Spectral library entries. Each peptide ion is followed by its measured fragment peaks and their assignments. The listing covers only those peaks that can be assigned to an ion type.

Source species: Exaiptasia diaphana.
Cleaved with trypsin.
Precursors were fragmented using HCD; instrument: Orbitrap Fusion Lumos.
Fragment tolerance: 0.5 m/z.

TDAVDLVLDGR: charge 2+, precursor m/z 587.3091
157.2;26 y1-H2O
175.2;43 y1
199.3;36 b2-H2O
215.2;51 y2-NH3
217.3;80 b2
232.3;42 y2
288.3;78 b3
347.2;31 y3
387.3;21 b4
460.3;40 y4
474.3;23 a5
502.4;26 b5
559.4;54 y5
560.4;22 y5 iso1
578.5;29 precursor-H2O++
615.4;31 b6
672.5;42 y6
787.5;100 y7
788.6;44 y7 iso1
886.6;36 y8
887.6;23 y8 iso1
957.6;32 y9
ID confidence: 99%